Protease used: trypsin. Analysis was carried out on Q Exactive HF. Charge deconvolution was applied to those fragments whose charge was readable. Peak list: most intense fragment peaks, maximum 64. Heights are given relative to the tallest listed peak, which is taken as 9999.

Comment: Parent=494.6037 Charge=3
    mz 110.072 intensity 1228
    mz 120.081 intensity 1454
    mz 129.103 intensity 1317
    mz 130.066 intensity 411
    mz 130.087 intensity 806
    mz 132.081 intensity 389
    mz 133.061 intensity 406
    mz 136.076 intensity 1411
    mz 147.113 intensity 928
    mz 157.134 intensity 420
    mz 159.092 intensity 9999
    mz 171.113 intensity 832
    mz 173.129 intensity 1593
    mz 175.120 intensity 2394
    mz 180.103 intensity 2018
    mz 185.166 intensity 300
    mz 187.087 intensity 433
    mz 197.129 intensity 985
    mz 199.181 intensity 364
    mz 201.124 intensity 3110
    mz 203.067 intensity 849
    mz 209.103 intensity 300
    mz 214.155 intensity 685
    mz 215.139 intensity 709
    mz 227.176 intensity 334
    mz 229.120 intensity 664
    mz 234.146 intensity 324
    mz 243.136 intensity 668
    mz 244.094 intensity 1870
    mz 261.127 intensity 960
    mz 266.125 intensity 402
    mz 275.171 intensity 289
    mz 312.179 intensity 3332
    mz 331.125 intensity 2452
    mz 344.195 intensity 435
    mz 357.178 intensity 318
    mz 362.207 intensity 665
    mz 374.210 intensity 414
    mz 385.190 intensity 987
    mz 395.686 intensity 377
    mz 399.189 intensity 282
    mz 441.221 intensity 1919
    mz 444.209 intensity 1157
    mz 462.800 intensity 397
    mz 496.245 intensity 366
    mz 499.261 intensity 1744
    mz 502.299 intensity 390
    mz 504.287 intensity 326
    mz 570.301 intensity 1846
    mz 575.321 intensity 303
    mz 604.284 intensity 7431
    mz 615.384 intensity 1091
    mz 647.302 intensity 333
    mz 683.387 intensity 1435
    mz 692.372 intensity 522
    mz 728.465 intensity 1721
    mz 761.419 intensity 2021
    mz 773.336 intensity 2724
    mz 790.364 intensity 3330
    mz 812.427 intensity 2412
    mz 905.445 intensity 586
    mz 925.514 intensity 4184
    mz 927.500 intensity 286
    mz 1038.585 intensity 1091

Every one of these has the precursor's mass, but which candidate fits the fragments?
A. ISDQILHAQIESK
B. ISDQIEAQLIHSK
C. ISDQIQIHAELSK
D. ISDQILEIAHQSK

Choice D (ISDQILEIAHQSK).

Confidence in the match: confident
Fragment ions:
925.514	y8
201.124	b2
331.125	internal SDQ
812.427	y7
570.301	y5
499.261	y4
173.129	a2
683.387	y6
129.103	y1-18
110.072	Imm-H
444.209	b4
1038.585	y9
147.113	y1
130.087	y1-17
362.207	y3
344.195	y3-18
234.146	y2
357.178	internal DQI
575.321	y10-17^2